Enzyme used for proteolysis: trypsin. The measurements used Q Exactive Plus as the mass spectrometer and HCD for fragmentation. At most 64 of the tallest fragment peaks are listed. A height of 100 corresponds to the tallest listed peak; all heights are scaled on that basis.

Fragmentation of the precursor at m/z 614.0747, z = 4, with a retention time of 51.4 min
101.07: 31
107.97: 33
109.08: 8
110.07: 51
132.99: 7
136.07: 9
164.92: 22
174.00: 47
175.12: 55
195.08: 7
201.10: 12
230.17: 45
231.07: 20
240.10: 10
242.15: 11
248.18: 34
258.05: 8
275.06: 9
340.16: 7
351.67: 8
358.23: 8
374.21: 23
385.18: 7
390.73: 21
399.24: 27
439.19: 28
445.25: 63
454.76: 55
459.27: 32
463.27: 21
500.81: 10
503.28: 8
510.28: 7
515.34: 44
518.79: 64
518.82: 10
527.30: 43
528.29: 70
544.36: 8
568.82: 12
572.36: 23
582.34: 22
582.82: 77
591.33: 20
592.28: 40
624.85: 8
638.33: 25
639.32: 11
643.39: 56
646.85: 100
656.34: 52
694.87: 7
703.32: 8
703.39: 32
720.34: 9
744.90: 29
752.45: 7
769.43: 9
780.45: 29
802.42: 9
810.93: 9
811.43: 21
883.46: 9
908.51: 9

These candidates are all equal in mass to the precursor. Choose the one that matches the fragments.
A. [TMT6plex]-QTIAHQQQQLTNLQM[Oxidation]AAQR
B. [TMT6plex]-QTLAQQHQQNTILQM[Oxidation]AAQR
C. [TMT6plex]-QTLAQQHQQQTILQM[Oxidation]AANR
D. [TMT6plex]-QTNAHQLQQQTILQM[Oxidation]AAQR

It is A, [TMT6plex]-QTIAHQQQQLTNLQM[Oxidation]AAQR. b and y ions that find a matching peak: 18 for A, 13 for B, 8 for C and 8 for D.

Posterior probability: 0.99
Ions assigned: [(101.07, "imm Q"), (110.07, "imm H"), (175.12, "y1"), (230.17, "cleaved tag"), (242.15, "internal QL"), (358.23, "b1"), (374.21, "y3"), (385.18, "internal QQQ"), (390.73, "b5^2"), (445.25, "y4"), (454.76, "b6^2"), (459.27, "b2"), (510.28, "b7-NH3^2"), (518.79, "b7^2"), (528.29, "y5-CH4SO"), (544.36, "a3"), (572.36, "b3"), (582.82, "b8^2"), (592.28, "y5"), (638.33, "b9-NH3^2"), (643.39, "b4"), (646.85, "b9^2"), (656.34, "y6-CH4SO"), (694.87, "b10-NH3^2"), (703.32, "y6-NH3"), (703.39, "b10^2"), (720.34, "y6"), (744.90, "b11-H2O^2"), (752.45, "a5"), (769.43, "y7-CH4SO"), (780.45, "b5"), (802.42, "b12-NH3^2"), (810.93, "b12^2"), (883.46, "y8-CH4SO"), (908.51, "b6")]